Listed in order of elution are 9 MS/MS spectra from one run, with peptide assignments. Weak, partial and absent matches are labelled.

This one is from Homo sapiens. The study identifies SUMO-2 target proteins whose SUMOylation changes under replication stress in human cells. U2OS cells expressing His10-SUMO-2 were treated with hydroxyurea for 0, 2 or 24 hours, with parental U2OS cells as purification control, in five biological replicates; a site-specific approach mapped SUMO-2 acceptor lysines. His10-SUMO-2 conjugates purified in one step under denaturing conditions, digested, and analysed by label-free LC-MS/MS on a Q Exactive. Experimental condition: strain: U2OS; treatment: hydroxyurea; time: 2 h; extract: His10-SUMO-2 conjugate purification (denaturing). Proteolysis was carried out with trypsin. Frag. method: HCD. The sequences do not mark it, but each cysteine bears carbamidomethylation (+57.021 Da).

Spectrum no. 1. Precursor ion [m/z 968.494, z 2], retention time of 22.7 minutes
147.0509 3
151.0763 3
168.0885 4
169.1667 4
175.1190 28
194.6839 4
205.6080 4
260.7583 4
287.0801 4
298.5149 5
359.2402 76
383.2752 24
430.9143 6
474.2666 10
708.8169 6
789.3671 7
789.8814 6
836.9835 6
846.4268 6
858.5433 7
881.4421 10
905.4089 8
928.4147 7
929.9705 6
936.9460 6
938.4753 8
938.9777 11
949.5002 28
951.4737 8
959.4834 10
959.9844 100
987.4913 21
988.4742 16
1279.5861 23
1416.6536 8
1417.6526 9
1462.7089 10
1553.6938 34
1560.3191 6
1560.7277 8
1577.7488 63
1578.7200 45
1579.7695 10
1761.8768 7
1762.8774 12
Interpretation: LLRHHYEQQQEDLAR 0.99
PTMs: none
Intensity explained: 71%
Observed mass: 1934.973 Da
Peak annotations: y1 175.1190 | y3 359.2402 | b3 383.2752 | y4 474.2666 | y11 2+ 708.8169 | b12 2+ 789.3671 | b14 2+ 881.4421 | b7 949.5002 | parent-H2O 2+ 959.4834 | parent-NH3 2+ 959.9844 | y8 987.4913 | y10 1279.5861 | y11 1416.6536 | y11 isotope 1417.6526 | b11 1462.7089 | y12 1553.6938 | b12-NH3 1560.7277 | b12 1577.7488 | b14 1761.8768 | b14 isotope 1762.8774

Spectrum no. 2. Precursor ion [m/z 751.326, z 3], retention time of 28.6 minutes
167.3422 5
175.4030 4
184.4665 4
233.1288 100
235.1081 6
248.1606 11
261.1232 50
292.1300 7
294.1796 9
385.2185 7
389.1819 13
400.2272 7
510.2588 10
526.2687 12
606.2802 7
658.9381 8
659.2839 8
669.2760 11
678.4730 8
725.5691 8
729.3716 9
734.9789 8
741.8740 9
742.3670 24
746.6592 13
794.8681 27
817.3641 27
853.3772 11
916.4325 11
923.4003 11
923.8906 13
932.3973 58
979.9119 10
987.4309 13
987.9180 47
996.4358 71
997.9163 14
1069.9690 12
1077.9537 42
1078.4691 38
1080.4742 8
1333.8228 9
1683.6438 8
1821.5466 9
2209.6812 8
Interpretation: PYQCDICRENVGQCSHTK 0.90
PTMs: only the fixed ones
Intensity explained: 63%
From protein: Zinc finger protein with KRAB and SCAN domains 5 (ZKSCAN5, Q9Y2L8)
Position in protein: 744-761
Observed mass: 2250.956 Da
Peak annotations: a2 233.1288 | y2 248.1606 | b2 261.1232 | internal YQ 292.1300 | y3 385.2185 | b3 389.1819 | y13 2+ 794.8681 | y7 817.3641 | y8 916.4325 | y15-H2O 2+ 923.4003 | y15-NH3 2+ 923.8906 | y15 2+ 932.3973 | y16-H2O 2+ 987.4309 | y16-NH3 2+ 987.9180 | y16 2+ 996.4358 | y17 2+ 1077.9537

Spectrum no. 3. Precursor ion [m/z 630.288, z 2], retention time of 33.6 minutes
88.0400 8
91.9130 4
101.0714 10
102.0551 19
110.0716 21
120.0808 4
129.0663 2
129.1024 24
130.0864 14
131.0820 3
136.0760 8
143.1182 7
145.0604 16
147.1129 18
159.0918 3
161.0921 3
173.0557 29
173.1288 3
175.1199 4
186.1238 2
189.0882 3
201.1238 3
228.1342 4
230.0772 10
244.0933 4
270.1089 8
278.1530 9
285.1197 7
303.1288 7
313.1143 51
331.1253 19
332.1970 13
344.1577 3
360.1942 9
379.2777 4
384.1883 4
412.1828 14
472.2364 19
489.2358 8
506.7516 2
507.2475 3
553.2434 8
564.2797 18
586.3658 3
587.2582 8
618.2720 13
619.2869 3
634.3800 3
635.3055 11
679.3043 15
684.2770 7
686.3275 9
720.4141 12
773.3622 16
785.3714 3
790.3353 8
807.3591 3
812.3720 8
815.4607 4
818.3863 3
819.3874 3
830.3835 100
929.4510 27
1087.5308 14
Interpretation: [Carbamyl]-EGTVGSVDGHMK 0.99
PTMs: carbamylation on the N-terminus
Intensity explained: 67%
From protein: DNA-directed RNA polymerase III subunit RPC6 (POLR3F, Q9H1D9)
Position in protein: 257-268
Observed mass: 1258.561 Da
Peak annotations: immonium D 88.0400 | immonium E 102.0551 | immonium H 110.0716 | y1-H2O 129.1024 | y1-NH3 130.0864 | a1 145.0604 | y1 147.1129 | b1 173.0557 | internal TV-CO 173.1288 | internal TV 201.1238 | b2 230.0772 | y2 278.1530 | a3 303.1288 | b3-H2O 313.1143 | b3 331.1253 | b4-H2O 412.1828 | y4 472.2364 | y10-H2O 2+ 506.7516 | y5 587.2582 | y6 686.3275 | y7 773.3622 | y8-H2O 812.3720 | y8 830.3835 | y9 929.4510 | y11 1087.5308

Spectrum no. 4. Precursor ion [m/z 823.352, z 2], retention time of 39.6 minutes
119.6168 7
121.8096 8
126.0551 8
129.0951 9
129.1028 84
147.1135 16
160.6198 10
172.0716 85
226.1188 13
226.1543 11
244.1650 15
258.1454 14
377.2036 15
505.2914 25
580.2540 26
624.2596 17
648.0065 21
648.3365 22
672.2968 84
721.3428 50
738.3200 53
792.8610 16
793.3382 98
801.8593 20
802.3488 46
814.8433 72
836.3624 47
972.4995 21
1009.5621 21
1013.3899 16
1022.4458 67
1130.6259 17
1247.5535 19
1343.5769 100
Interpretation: [Carbamyl]-QMPSHWDSEQTEK 0.99
PTMs: carbamylation on the N-terminus
Intensity explained: 59%
From protein: PHD finger protein 12 (PHF12, Q96QT6)
Position in protein: 451-463
Observed mass: 1644.689 Da
Peak annotations: y1-H2O 129.1028 | y1 147.1135 | b1 172.0716 | y2-H2O 258.1454 | y3 377.2036 | y9 2+ 580.2540 | b5 624.2596 | y11 2+ 672.2968 | y6 721.3428 | parent-NH3 2+ 814.8433 | y7 836.3624 | y8 1022.4458 | y11 1343.5769

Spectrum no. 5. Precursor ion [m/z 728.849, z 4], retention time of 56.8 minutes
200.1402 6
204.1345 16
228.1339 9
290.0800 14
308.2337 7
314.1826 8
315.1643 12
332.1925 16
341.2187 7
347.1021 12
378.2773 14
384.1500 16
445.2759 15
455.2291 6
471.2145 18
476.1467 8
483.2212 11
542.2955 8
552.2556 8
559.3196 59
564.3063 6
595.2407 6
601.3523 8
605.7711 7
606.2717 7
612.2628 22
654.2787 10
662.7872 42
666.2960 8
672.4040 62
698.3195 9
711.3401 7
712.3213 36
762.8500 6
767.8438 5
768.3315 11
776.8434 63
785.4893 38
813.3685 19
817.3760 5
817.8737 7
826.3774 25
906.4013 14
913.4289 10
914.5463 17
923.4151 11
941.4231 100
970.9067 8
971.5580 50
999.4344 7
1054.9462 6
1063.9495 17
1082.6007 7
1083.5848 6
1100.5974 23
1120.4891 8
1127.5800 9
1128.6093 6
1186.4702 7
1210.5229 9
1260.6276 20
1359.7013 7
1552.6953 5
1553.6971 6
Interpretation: EREHNFQPGDNVEVCEGELINLQGK at M+1 0.90
PTMs: only the fixed ones
Intensity explained: 90%
From protein: Transcription elongation factor SPT5 (SUPT5H, O00267)
Position in protein: 415-439
Observed mass: 2911.367 Da (M+1 peak)
Peak annotations: internal IN-CO 200.1402 | y2 204.1345 | internal IN 228.1339 | internal CE 290.0800 | y3-H2O 314.1826 | y3-NH3 315.1643 | y3 332.1925 | internal LIN 341.2187 | internal CEG 347.1021 | internal PGDN 384.1500 | y4 445.2759 | b7 2+ 471.2145 | internal CEGE 476.1467 | internal PGDNV 483.2212 | y5-NH3 542.2955 | b4 552.2556 | y5 559.3196 | b10 2+ 605.7711 | b10 2+ isotope 606.2717 | internal PGDNVE 612.2628 | b11-NH3 2+ 654.2787 | b11 2+ 662.7872 | b5 666.2960 | y6 672.4040 | b12 2+ 712.3213 | b13-H2O 2+ 767.8438 | b13-NH3 2+ 768.3315 | b13 2+ 776.8434 | y7 785.4893 | b6 813.3685 | b14-H2O 2+ 817.3760 | b14-NH3 2+ 817.8737 | b14 2+ 826.3774 | b15 2+ 906.4013 | a7 913.4289 | b7-H2O 923.4151 | b7 941.4231 | b16 2+ 970.9067 | y9 971.5580 | b17 2+ 999.4344 | b18-H2O 2+ 1054.9462 | b18 2+ 1063.9495 | y10-H2O 1082.6007 | y10-NH3 1083.5848 | y10 1100.5974 | b19 2+ 1120.4891 | b10 1210.5229 | y11 1260.6276 | y12 1359.7013 | b13 1552.6953 | b13 isotope 1553.6971

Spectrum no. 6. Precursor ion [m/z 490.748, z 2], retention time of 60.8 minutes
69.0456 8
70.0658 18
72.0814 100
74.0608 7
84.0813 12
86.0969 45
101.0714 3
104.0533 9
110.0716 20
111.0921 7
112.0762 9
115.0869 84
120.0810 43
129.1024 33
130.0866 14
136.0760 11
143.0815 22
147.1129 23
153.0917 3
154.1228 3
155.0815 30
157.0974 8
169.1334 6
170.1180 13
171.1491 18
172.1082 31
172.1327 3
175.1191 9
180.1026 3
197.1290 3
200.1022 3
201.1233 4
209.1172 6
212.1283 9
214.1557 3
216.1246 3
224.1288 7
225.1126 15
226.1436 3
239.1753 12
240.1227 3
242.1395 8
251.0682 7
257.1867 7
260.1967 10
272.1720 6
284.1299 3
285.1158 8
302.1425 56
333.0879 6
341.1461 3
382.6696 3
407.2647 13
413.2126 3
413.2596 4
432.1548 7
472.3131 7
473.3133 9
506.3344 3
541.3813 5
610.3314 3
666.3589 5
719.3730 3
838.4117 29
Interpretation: [Carbamyl]-VGDCVFIK 0.99
PTMs: carbamylation on the N-terminus
Intensity explained: 56%
From protein: Protein polybromo-1 (PBRM1, Q86U86)
Position in protein: 1160-1167
Observed mass: 979.481 Da
Peak annotations: immonium V 72.0814 | immonium K-NH3 84.0813 | immonium L/I 86.0969 | a1 115.0869 | immonium F 120.0810 | y1-H2O 129.1024 | y1-NH3 130.0866 | b1 143.0815 | y1 147.1129 | a2 172.1082 | b2 200.1022 | y2 260.1967 | internal GDC 333.0879 | y3 407.2647 | internal GDCV 432.1548 | y4 506.3344 | y5 666.3589 | y7 838.4117

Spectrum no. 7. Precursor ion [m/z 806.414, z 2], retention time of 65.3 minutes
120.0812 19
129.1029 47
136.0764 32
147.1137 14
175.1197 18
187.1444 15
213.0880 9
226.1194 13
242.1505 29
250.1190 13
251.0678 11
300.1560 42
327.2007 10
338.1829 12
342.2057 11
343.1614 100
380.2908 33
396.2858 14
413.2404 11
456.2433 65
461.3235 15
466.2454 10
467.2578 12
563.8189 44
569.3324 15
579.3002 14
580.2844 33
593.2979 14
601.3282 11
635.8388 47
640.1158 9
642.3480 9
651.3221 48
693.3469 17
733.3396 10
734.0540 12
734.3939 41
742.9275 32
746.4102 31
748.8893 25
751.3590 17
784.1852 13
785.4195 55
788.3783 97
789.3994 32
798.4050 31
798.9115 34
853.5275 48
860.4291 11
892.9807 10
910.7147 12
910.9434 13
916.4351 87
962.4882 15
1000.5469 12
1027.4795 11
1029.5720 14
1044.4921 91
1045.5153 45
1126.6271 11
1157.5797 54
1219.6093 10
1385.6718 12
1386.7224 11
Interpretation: [Acetyl]-ALDLLQQHANQYR 0.99
PTMs: acetylation on the N-terminus
Intensity explained: 35%
From protein: Zinc finger protein 608 (ZNF608, Q9ULD9)
Position in protein: 1415-1427
Observed mass: 1610.813 Da
Peak annotations: immonium Y 136.0764 | y1 175.1197 | y2 338.1829 | internal LDL 342.2057 | y3 466.2454 | y9 2+ 579.3002 | y4 580.2844 | y10 2+ 635.8388 | y5 651.3221 | y11 2+ 693.3469 | y6 788.3783 | y7 916.4351 | y8-NH3 1027.4795 | y8 1044.4921 | y9 1157.5797 | y11 1385.6718

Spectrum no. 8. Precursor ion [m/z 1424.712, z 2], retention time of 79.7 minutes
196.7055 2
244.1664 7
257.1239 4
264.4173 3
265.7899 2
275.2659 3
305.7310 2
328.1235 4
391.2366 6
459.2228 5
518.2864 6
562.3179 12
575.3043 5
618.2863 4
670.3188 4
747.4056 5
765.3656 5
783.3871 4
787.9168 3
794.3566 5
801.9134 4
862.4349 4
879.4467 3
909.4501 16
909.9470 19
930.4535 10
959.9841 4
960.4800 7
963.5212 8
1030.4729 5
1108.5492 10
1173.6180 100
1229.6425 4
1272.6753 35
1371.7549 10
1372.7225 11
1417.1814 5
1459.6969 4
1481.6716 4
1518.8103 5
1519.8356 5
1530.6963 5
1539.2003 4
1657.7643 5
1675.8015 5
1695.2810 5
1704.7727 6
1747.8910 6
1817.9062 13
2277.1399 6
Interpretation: NSSGIISENQANN[Deamidated]FVVPTLDENIFPK 0.50 or NSSGIISENQAN[Deamidated]NFVVPTLDENIFPK 0.35 or another sequence or form 0.15
From protein: MAX gene-associated protein (MGA, Q8IWI9)
Position in protein: 941-966
Observed mass: 2847.409 Da
Peak annotations, assuming the first: y2 244.1664 | b4-H2O 328.1235 | y3 391.2366 | b5 459.2228 | y6 747.4056 | y7 862.4349 | b10 1030.4729 | y10 1173.6180 | y11 1272.6753 | y12 1371.7549 | y13 1518.8103 | b16-H2O 1657.7643 | b16 1675.8015 | y15 1747.8910 | y20 2277.1399

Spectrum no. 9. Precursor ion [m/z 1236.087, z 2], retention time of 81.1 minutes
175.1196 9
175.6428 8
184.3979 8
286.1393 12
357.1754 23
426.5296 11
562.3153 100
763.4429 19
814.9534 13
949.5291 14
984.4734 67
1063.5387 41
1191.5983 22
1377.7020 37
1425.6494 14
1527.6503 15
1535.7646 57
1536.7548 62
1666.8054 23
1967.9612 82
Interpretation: TTTAEPGFMGTWQNADTNLLFR 0.90
PTMs: none
Intensity explained: 73%
From protein: Zinc finger protein basonuclin-2 (BNC2, Q6ZN30)
Position in protein: 85-106
Observed mass: 2470.159 Da
Peak annotations: y1 175.1196 | b3-H2O 286.1393 | b4-H2O 357.1754 | y6 763.4429 | y8 949.5291 | y17 2+ 984.4734 | y9 1063.5387 | y10 1191.5983 | y11 1377.7020 | y13 1535.7646 | y13 isotope 1536.7548 | y14 1666.8054 | y17 1967.9612